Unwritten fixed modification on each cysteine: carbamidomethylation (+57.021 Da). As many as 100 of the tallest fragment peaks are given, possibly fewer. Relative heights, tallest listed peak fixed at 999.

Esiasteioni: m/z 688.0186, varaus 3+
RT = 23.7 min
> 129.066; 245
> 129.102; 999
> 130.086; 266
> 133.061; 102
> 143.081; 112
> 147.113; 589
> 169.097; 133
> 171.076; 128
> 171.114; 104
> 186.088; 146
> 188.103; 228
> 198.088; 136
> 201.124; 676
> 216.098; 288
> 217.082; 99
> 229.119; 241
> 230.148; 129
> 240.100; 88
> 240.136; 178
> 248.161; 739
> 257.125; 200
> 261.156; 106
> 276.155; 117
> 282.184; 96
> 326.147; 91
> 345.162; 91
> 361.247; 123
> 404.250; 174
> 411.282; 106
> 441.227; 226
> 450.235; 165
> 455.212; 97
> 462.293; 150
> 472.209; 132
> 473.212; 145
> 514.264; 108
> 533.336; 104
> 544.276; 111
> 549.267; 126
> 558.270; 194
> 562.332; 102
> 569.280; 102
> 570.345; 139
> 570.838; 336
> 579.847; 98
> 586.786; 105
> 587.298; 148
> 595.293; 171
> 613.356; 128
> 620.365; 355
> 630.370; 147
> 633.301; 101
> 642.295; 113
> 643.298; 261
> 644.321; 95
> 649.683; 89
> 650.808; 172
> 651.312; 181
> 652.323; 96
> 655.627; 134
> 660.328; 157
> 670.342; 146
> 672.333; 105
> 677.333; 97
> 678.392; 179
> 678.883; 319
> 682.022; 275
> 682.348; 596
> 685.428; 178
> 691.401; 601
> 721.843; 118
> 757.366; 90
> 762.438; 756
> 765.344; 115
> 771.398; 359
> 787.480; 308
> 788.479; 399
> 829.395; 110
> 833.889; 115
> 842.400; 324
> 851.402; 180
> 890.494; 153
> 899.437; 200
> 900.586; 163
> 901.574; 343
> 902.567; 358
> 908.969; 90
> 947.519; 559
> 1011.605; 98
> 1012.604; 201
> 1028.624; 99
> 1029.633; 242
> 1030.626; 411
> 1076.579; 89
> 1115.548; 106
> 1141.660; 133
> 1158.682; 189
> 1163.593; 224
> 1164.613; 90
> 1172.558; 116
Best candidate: N[+0.9840]IEREKQSEGQAASATITK (very strong)
Mods: deamidation on N1
Elemental formula: C84H144N26O34
Calculated mass: 2061.0338 Da
Share of listed intensity explained: 58%
From protein: B30.2/SPRY domain-containing protein (si:ch211-14a17.10, A0A8P4GA14)
Residues: 938-956
Organism: Dicentrarchus labrax
Neutral mass: 2061.034 Da
Order not fixed by the main ion series: N1-I2, E3-R4, S8-E9
Peak identities: 129.102 (y(1)-H2O), 762.438 (y(8)), 248.161 (y(2)), 201.124 (a(2)), 691.401 (y(7)), 682.348 (precursor-NH3^3), 147.113 (y(1)), 947.519 (y(10)), 771.398 (b(6)), 620.365 (y(6)), 842.400 (b(16)-H2O^2), 216.098 (internal QS), 682.022 (precursor-H2O^3), 130.086 (y(1)-NH3), 643.298 (b(5)), 229.119 (b(2)), 188.103 (internal QS-CO), 441.227 (b(7)-H2O^2), 1163.593 (y(12)), 257.125 (internal GQA), 899.437 (b(17)-NH3^2), 558.270 (b(9)^2), 651.312 (b(11)^2 iso1), 851.402 (b(16)^2), 650.808 (b(11)^2), 450.235 (b(7)^2), 890.494 (y(9)), 462.293 (y(4)), 186.088 (internal GQ), 198.088 (internal QS-H2O), 230.148 (y(2)-H2O), 549.267 (b(9)-H2O^2), 361.247 (y(3)), 721.843 (b(13)^2), 1172.558 (b(10)), 642.295 (b(11)-NH3^2), 143.081 (internal AA), 514.264 (b(4)), 1115.548 (b(9)), 586.786 (b(10)^2), 533.336 (y(5)), 217.082 (internal SE), 677.333 (b(12)-H2O^2), 908.969 (y(17)-NH3^2)

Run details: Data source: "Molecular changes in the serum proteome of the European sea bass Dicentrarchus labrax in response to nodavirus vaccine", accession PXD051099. Source organism: Dicentrarchus labrax. Sample conditions: material: blood serum. Digestion enzyme: trypsin. Run on Orbitrap Exploris 480.